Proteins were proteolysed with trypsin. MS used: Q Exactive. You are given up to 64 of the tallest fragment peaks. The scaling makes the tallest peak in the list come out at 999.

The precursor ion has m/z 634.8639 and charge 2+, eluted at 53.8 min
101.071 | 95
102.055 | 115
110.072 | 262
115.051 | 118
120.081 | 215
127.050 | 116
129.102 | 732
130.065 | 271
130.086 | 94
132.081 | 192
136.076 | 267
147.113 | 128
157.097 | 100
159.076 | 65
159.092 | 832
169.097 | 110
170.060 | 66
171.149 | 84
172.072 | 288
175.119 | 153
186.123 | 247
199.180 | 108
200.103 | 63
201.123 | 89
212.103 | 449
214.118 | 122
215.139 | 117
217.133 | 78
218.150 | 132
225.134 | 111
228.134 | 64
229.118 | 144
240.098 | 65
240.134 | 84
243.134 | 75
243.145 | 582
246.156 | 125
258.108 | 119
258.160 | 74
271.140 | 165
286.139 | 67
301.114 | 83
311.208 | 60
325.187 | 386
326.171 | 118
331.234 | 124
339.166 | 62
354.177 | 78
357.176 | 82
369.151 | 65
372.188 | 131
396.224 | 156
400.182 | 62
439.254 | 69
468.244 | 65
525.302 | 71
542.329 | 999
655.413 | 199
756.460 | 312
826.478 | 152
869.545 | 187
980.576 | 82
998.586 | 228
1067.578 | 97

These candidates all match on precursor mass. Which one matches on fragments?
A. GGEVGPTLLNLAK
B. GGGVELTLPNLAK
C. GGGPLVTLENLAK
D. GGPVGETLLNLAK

The answer is B. Count the b and y ions that match: 6 for A, 12 for B, 5 for C and 5 for D.

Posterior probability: 99%
Annotated peaks: 147.113 [y1], 218.150 [y2], 331.234 [y3], 542.329 [y5], 655.413 [y6], 756.460 [y7], 869.545 [y8], 998.586 [y9], 115.051 [b2], 172.072 [b3], 271.140 [b4], 400.182 [b5], 129.102 [y1-18], 130.086 [y1-17], 201.123 [y2-17], 525.302 [y5-17], 980.576 [y9-18], 243.145 [a4], 372.188 [a5], 214.118 [internal GGV], 286.139 [internal GVE], 325.187 [internal LPN], 396.224 [internal PNLA], 102.055 [immonium E]